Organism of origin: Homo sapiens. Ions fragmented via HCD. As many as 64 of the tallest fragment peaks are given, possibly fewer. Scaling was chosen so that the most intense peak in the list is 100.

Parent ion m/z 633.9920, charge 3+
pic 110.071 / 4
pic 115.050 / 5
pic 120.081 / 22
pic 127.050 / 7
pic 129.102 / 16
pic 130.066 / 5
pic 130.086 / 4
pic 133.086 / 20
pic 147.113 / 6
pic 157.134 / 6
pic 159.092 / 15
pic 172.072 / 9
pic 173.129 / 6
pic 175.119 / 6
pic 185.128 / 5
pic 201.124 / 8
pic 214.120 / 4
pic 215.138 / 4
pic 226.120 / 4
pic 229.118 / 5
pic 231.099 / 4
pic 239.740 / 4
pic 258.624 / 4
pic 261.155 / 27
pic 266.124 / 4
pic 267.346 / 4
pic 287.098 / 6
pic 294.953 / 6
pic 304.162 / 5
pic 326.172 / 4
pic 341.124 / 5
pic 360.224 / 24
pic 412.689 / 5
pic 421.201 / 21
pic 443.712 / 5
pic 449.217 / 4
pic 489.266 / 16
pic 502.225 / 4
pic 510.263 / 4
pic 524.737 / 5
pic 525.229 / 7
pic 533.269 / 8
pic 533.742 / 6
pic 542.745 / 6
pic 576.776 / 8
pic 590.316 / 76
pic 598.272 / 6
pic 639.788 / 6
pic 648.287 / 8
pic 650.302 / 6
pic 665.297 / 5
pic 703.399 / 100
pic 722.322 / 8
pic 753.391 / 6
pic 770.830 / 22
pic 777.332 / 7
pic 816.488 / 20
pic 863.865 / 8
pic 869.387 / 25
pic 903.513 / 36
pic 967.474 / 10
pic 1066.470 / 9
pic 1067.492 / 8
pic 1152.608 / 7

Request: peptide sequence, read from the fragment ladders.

Charge 3+ and m/z 633.9920 put the neutral mass of the precursor at 1898.954 Da.

From the C-terminus, the y series, with water plus one proton (19.018) as its origin:
y1 147.113: +128.095 = K
y2 261.155: +114.042 = N
y3 360.224: +99.069 = V
y4 489.266: +129.042 = E
y5 590.316: +101.050 = T
y6 703.399: +113.083 = L/I
y7 816.488: +113.089 = L/I
y8 903.513: +87.025 = S
Intact peptide (MH+) less the final y ion: 996.45 = residues not identified by this step

b ladder as read from the N-terminus, with a proton (1.007) as the base:
b? 115.050: +114.043 = possibly N, or G + G
b? 172.072: +57.022 = G
b? 287.098: +115.026 = D
b? 665.297: +378.199 = residues not identified by this step
b? 722.322: +57.025 = G
b? 869.387: +147.065 = F

Given the precursor mass, the b ion at 869.387 and the y ion at 903.513 break bonds that are 128.07 apart: Q

What the steps support is [114.043]GD[378.199]GFQSLLTEVNK; they leave the rest open. I and L are not distinguished.

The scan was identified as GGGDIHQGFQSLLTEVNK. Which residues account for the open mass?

- GG: calculated 114.043, observed 114.043
- IHQ: calculated 378.202, observed 378.199
Its calculated mass is 1898.949 Da, and the precursor gives 1898.954.

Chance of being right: 0.99
Fragment assignments: 703.399 -> y6, 590.316 -> y5, 903.513 -> y8, 261.155 -> y2, 869.387 -> b9, 360.224 -> y3, 120.081 -> immonium F, 816.488 -> y7, 129.102 -> y1-H2O, 489.266 -> y4, 1066.470 -> b11-H2O, 172.072 -> b3, 201.124 -> internal-SL, 722.322 -> b8, 533.742 -> b11-H2O^2, 542.745 -> b11^2, 147.113 -> y1, 287.098 -> b4, 173.129 -> internal-SL-CO, 665.297 -> b7, 115.050 -> b2, 229.118 -> internal-DI, 130.086 -> y1-NH3, 110.071 -> immonium H, 266.124 -> internal-HQ, 231.099 -> internal-TE, 214.120 -> internal-VN, 215.138 -> internal-LT